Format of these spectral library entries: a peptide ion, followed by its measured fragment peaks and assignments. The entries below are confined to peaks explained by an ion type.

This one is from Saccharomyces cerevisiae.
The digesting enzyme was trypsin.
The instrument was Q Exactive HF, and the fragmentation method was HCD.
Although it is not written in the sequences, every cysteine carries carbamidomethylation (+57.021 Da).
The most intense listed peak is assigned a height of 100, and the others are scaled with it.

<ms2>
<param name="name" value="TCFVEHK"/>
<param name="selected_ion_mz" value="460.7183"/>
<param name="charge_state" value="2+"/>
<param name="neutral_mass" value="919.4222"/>
<mass>110.072 74.061 284.172 84.081 72.081 129.102 120.081 266.161 147.113 262.085 395.203 130.087 133.043 659.351 234.092 512.284 84.045 413.214 366.178 407.176 409.153</mass>
<h>100 90 54 50 44 39 38 35 31 28 19 19 16 16 14 14 13 12 9 5 4</h>
<assignment>"immonium H" "a1" "y2" "immonium K-NH3" "immonium V" "y1-H2O" "immonium F" "y2-H2O" "y1" "b2" "y3-H2O" "y1-NH3" "immonium C(cam)" "y5" "a2" "y4" "immonium E-H2O" "y3" "int(VEH)" "int(CFV)" "b3"</assignment>
</ms2>
Probability: 99%

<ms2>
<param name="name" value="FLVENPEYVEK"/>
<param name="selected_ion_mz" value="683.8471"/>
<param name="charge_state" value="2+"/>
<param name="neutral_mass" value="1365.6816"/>
<mass>120.080 233.164 261.158 136.075 390.164 129.102 764.380 147.112 130.086 538.285 258.144 375.223 102.055 489.232 878.418 276.155 341.144 343.160 504.206</mass>
<h>100 70 37 31 29 28 20 18 12 12 11 7 7 7 7 7 6 6 5</h>
<assignment>"immonium F" "a2" "b2" "immonium Y" "int(PEY)" "y1-H2O" "y6" "y1" "y1-NH3" "y4" "y2-H2O" "y3" "immonium E" "int(PEYV)" "y7" "y2" "int(ENP)" "int(VEN)" "int(NPEY)"</assignment>
</ms2>
Probability: 99%

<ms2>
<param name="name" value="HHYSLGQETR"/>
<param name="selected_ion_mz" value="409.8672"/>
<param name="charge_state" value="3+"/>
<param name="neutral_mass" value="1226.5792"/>
<mass>86.097 110.072 175.119 136.076 275.125 276.167 112.087 158.093 590.287 101.071 102.055 420.177 405.210 533.275 339.166</mass>
<h>100 58 43 32 25 21 14 13 12 12 11 8 8 7 7</h>
<assignment>"immonium L/I" "immonium H" "y1" "immonium Y" "b2" "y2" "immonium R-NH3" "y1-NH3" "y5" "immonium Q" "immonium E" "b3-H2O" "y3" "y4" "b6-H2O++"</assignment>
</ms2>
Probability: 99%

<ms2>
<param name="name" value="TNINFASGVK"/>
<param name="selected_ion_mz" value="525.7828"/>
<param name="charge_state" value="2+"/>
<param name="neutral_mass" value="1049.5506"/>
<mass>216.098 74.061 86.097 722.384 390.235 608.340 835.470 147.113 461.271 303.203 129.102 199.072 130.087 84.081 188.103 262.119 120.081 200.140 198.087 705.359 228.134 87.056 333.155 246.181 234.124 329.182 375.203 363.167 312.156 426.197 949.507</mass>
<h>100 52 44 37 31 29 25 25 21 20 17 14 13 13 12 12 11 11 11 10 9 8 7 6 5 4 4 4 4 4 3</h>
<assignment>"b2" "a1" "immonium L/I" "y7" "y4" "y6" "y8" "y1" "y5" "y3" "y1-H2O" "b2-NH3" "y1-NH3" "immonium K-NH3" "a2" "int(NF)" "immonium F" "int(NI-CO)" "b2-H2O" "y7-NH3" "int(NI)" "immonium N" "int(NFA)" "y2" "int(NF-CO)" "b3" "int(INF)" "int(FASG)" "b3-NH3" "b4-NH3" "y9"</assignment>
</ms2>
Probability: 99%

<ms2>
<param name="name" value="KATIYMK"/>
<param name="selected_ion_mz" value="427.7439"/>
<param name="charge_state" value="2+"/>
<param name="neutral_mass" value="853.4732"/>
<mass>84.081 129.103 86.097 147.113 130.087 136.076 104.053 278.155 441.215 101.108 74.061 183.114 726.383</mass>
<h>100 45 33 18 17 16 8 6 5 4 3 3 2</h>
<assignment>"immonium K-NH3" "y1-H2O" "immonium L/I" "y1" "y1-NH3" "immonium Y" "immonium M" "y2" "y3" "a1" "immonium T" "b2-NH3" "y6"</assignment>
</ms2>
Probability: 98%

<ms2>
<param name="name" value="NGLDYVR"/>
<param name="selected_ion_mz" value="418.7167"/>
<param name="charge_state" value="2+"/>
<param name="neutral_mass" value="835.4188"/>
<mass>86.097 552.278 175.119 437.250 72.081 88.040 172.072 87.056 136.076 274.188 144.077 251.103 665.356 158.093 279.097 257.160 268.129 112.087 534.268</mass>
<h>100 42 34 28 26 26 23 22 21 12 11 9 7 7 7 5 4 4 4</h>
<assignment>"immonium L/I" "y4" "y1" "y3" "immonium V" "immonium D" "b2" "a1" "immonium Y" "y2" "a2" "int(DY-CO)" "y5" "y1-NH3" "int(DY)" "a3" "b3-NH3" "immonium R-NH3" "y4-H2O"</assignment>
</ms2>
Probability: 99%